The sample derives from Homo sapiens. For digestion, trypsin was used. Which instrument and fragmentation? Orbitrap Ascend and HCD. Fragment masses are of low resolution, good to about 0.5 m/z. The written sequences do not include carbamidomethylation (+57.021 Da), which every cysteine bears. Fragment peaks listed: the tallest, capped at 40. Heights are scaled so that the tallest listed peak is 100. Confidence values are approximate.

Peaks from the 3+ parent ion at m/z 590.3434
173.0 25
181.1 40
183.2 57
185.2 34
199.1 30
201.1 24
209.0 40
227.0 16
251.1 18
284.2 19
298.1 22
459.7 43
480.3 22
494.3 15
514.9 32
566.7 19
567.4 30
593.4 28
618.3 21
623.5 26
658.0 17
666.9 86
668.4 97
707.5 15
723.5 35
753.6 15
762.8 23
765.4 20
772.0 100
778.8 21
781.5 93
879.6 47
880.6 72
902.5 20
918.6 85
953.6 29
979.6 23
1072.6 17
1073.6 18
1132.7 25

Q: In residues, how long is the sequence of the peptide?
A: Number of residues: 16.

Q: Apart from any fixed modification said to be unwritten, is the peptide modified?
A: Yes - a heavy SILAC label on R16.

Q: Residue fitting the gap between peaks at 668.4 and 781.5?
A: Gap: 113.1 | Match: leucine or isoleucine (L/I) | Residue mass: 113.1

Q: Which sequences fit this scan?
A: EPPLSLTIHLTSPVVR(+10)
Confidence in the match: 99%
Other candidates: none

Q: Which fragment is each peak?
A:
185.2	y1
199.1	a2
209.0	b2-H2O
227.0	b2
284.2	y2
459.7	y8(2+)
480.3	y4
566.7	y10(2+)
567.4	y5
623.5	y11(2+)
658.0	y12-H2O(2+)
666.9	y12(2+)
668.4	y6
723.5	y13(2+)
772.0	y14(2+)
781.5	y7
918.6	y8
1132.7	y10